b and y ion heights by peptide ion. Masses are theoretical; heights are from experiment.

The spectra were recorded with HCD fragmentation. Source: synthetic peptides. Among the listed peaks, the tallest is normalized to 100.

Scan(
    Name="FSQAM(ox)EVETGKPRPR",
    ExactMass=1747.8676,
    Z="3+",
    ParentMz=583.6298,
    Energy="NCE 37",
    peaks=[(175.12, 15, "y1"), (235.11, 18, "b2"), (272.17, 30, "y2"), (355.72, 22, "y6^2+"), (406.25, 64, "y7^2+"), (470.77, 50, "y8^2+"), (520.30, 100, "y9^2+"), (525.33, 37, "y4"), (584.83, 87, "y10^2+"), (658.34, 45, "y11^2+"), (693.86, 87, "y12^2+"), (710.44, 12, "y6"), (757.89, 10, "y13^2+"), (801.41, 21, "y14^2+"), (811.49, 19, "y7"), (940.53, 9, "y8")]
)

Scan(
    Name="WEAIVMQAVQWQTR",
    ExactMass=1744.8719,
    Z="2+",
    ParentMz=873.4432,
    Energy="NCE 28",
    peaks=[(175.12, 7, "y1"), (276.17, 13, "y2"), (316.13, 47, "b2"), (387.17, 92, "b3"), (404.23, 18, "y3"), (500.25, 30, "b4"), (508.77, 1, "y8^2+"), (574.29, 2, "y9^2+"), (590.30, 35, "y4"), (599.32, 17, "b5"), (623.82, 1, "y10^2+"), (680.36, 1, "y11^2+"), (715.88, 1, "y12^2+"), (718.36, 42, "y5"), (730.36, 9, "b6"), (780.40, 1, "y13^2+"), (817.43, 38, "y6"), (858.42, 4, "b7"), (888.47, 54, "y7"), (929.45, 8, "b8"), (1016.53, 58, "y8"), (1028.52, 5, "b9"), (1147.57, 100, "y9"), (1156.58, 4, "b10"), (1246.64, 85, "y10"), (1342.66, 3, "b11"), (1359.72, 17, "y11"), (1430.76, 20, "y12"), (1559.80, 1, "y13")]
)

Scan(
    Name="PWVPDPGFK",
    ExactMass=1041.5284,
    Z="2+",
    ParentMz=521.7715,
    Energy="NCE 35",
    peaks=[(147.11, 45, "y1"), (284.14, 66, "b2"), (294.18, 14, "y2"), (351.20, 5, "y3"), (383.21, 17, "b3"), (448.26, 100, "y4"), (563.28, 5, "y5"), (595.29, 6, "b5"), (660.34, 27, "y6"), (759.40, 22, "y7"), (945.48, 11, "y8")]
)

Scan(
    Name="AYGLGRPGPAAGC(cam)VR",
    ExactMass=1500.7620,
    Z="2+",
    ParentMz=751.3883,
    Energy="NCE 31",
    peaks=[(175.12, 38, "y1"), (235.11, 9, "b2"), (274.19, 3, "y2"), (292.13, 25, "b3"), (405.21, 4, "b4"), (442.72, 8, "y9^2+"), (491.24, 6, "y4"), (562.28, 5, "y5"), (618.34, 37, "b6"), (715.87, 4, "y14^2+"), (730.37, 21, "y7"), (772.41, 3, "b8"), (787.39, 5, "y8"), (884.44, 100, "y9"), (1011.54, 7, "b11"), (1040.54, 3, "y10"), (1068.56, 5, "b12"), (1228.59, 8, "b13"), (1327.66, 12, "b14")]
)

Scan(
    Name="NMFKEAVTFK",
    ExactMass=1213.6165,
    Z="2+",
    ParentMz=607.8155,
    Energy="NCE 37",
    peaks=[(147.11, 100, "y1"), (246.09, 80, "b2"), (294.18, 80, "y2"), (393.16, 48, "b3"), (395.23, 78, "y3"), (411.74, 14, "y7^2+"), (485.27, 24, "y8^2+"), (494.30, 25, "y4"), (521.25, 5, "b4"), (550.79, 11, "y9^2+"), (565.33, 51, "y5"), (650.30, 13, "b5"), (694.38, 92, "y6"), (721.33, 22, "b6"), (820.40, 9, "b7"), (822.47, 67, "y7"), (921.45, 5, "b8"), (969.54, 62, "y8"), (1100.58, 3, "y9")]
)

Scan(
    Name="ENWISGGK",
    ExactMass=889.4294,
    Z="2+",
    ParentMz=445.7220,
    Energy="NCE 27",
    peaks=[(147.11, 4, "y1"), (204.13, 6, "y2"), (231.14, 1, "y5^2+"), (244.09, 9, "b2"), (261.16, 19, "y3"), (324.18, 4, "y6^2+"), (348.19, 100, "y4"), (381.20, 1, "y7^2+"), (430.17, 3, "b3"), (461.27, 35, "y5"), (543.26, 1, "b4"), (647.35, 22, "y6"), (761.39, 2, "y7")]
)

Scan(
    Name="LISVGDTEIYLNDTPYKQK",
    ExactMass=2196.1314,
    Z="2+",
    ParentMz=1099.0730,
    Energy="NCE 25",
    peaks=[(227.18, 24, "b2"), (275.17, 21, "y2"), (314.21, 26, "b3"), (585.32, 12, "b6"), (663.38, 54, "y5"), (764.43, 45, "y6"), (815.41, 17, "b8"), (879.46, 16, "y7"), (892.94, 12, "y15^2+"), (942.47, 29, "y16^2+"), (985.99, 100, "y17^2+"), (1091.56, 38, "b10"), (1106.58, 46, "y9"), (1269.65, 60, "y10"), (1382.73, 20, "y11"), (1433.72, 14, "b13"), (1511.77, 13, "y12"), (1784.87, 25, "y15")]
)